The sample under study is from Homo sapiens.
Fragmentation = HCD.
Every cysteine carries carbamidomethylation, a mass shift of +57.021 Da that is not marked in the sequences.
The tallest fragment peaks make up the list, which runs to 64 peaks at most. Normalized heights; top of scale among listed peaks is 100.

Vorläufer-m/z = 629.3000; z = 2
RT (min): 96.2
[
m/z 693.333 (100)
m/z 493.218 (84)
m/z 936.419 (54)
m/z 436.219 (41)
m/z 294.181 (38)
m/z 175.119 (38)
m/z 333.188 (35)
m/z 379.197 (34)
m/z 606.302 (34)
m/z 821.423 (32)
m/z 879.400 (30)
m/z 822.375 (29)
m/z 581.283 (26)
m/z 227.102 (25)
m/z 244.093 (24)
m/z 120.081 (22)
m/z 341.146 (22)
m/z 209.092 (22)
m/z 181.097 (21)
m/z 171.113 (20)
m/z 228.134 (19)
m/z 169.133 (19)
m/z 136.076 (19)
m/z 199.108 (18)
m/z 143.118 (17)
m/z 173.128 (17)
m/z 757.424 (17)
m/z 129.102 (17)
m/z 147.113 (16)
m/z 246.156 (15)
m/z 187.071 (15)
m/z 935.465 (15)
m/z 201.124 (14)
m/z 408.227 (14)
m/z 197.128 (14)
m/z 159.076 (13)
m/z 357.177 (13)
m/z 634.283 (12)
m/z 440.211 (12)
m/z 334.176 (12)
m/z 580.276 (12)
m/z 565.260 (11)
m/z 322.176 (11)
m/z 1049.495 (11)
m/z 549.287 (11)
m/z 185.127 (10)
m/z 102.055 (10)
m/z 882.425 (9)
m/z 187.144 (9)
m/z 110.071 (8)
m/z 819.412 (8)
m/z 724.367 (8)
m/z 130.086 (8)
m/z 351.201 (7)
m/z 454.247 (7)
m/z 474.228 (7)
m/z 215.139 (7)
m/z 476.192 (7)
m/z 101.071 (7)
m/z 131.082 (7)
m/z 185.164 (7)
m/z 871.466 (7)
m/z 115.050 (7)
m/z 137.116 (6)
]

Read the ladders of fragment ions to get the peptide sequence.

The 2+ precursor ion, m/z 629.3000, has neutral mass 1256.585 Da.

Series: y; read from: C-terminus; start: water plus a proton (19.018):
y1 175.119: +156.101 = R
y2 246.156: +71.037 = A
y3 333.188: +87.032 = S
y4 493.218: +160.030 = C(+57.02)
y5 606.302: +113.084 = L/I
y6 693.333: +87.031 = S
y7 822.375: +129.042 = E
y8 879.400: +57.025 = G
y9 936.419: +57.019 = G
y10 1049.495: +113.076 = L/I
Interval from the last y ion to the full peptide (MH+): 208.10 = possibly A + H (order not shown)

Here is the b series, read from the N-terminus and starting from a proton (1.007):
b2 209.092: +208.085 = possibly A + H (order not shown)
b3 322.176: +113.084 = L/I
b4 379.197: +57.021 = G
b5 436.219: +57.022 = G
b6 565.260: +129.041 = E

From these steps alone: [gap 208.085]LGGESLCSAR. L is written for L/I.

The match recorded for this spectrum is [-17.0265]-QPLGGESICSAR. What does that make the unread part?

[-17.0265]-QP accounts for the 208.085 gap (calc. 208.085).
The peptide's calculated mass is 1256.582 Da.

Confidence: firm
Explained peaks: 175.119 (y1); 246.156 (y2); 333.188 (y3); 493.218 (y4); 606.302 (y5); 693.333 (y6); 822.375 (y7); 879.400 (y8); 936.419 (y9); 1049.495 (y10); 209.092 (b2); 322.176 (b3); 379.197 (b4); 436.219 (b5); 565.260 (b6); 476.192 (y4-NH3); 634.283 (b7-H2O); 181.097 (a2); 294.181 (a3); 351.201 (a4); 408.227 (a5); 115.050 (GG internal); 131.082 (SA-CO internal); 143.118 (LG-CO internal); 159.076 (SA internal); 171.113 (LG internal); 173.128 (SI-CO internal); 187.071 (GE internal); 201.124 (SI internal); 228.134 (LGG internal); 244.093 (GGE internal); 357.177 (LGGE internal); 101.071 (Imm-Q); 102.055 (Imm-E)